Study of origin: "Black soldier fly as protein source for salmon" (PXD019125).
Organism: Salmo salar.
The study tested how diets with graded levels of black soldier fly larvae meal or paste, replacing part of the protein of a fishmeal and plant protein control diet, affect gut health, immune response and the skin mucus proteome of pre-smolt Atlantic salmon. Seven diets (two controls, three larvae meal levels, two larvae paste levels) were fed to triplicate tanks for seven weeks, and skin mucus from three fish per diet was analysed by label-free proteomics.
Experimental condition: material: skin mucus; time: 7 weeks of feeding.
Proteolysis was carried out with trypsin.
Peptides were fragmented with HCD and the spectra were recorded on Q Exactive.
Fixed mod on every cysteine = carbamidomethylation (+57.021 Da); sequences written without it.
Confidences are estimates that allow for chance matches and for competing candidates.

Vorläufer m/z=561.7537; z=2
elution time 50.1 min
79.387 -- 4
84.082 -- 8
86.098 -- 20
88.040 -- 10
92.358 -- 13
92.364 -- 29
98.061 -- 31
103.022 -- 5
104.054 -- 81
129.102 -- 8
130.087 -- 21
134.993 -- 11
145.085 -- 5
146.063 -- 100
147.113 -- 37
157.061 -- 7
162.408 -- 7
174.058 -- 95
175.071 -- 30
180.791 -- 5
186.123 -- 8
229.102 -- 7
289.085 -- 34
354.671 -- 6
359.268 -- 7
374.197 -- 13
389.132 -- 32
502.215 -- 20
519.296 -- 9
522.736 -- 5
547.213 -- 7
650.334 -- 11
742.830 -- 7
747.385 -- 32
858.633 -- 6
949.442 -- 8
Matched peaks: 147.113 -> y1 | 359.268 -> y3 | 519.296 -> y4 | 650.334 -> y5 | 747.385 -> y6 | 374.197 -> y6²⁺ | 949.442 -> y8 | 174.058 -> b1 | 289.085 -> b2 | 129.102 -> y1-H2O | 130.087 -> y1-NH3 | 146.063 -> a1 | 229.102 -> PM internal | 389.132 -> PMC internal | 502.215 -> PMCL internal | 84.082 -> imm. K-NH3 | 86.098 -> imm. L/I | 88.040 -> imm. D | 104.054 -> imm. M
Best candidate: (ac)-MDSPMCLVK (99%)
Modifications: acetylation on the N-terminus
Precursor error: +0.8 ppm
Cleavages seen: 7 of 8
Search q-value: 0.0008
Observed mass: 1121.493 Da